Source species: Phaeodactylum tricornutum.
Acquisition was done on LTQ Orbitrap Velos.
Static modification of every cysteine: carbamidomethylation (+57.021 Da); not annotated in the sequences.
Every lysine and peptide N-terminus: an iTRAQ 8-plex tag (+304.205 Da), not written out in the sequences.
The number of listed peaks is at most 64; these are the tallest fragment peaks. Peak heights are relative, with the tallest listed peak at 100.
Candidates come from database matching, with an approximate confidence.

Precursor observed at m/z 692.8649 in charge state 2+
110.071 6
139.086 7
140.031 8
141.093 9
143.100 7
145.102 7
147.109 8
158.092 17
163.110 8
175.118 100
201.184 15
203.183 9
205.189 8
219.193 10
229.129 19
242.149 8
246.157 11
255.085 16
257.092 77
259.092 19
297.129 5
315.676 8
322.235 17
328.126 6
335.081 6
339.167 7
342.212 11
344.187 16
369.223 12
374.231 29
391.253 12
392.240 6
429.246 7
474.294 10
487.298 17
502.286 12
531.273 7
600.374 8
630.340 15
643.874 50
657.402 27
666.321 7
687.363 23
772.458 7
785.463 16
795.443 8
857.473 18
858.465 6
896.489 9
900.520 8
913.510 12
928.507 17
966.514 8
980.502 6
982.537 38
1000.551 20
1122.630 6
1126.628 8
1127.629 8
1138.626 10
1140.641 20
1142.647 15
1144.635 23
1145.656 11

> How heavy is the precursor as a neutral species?
1383.715 Da, the result of (m/z minus 1.00728) times 2.

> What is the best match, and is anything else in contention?
S[Phospho]QQGLGALAR - confident, 99%

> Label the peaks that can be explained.
- 175.118: y1
- 643.874: p-H3PO4²⁺
- 657.402: y7
- 687.363: b4-H3PO4
- 229.129: y2-NH3
- 857.473: b6-H3PO4
- 158.092: y1-NH3
- 487.298: y5
- 928.507: b7-H3PO4
- 785.463: y8
- 630.340: b3-H3PO4
- 913.510: y9
- 502.286: b2-H3PO4
- 246.157: y2
- 342.212: y3-NH3
- 896.489: y9-NH3
- 600.374: y6
- 242.149: internal LGA
- 858.465: b6-H3PO4 M+1

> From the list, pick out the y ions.
y1, y2, y5, y6, y7, y8 and y9.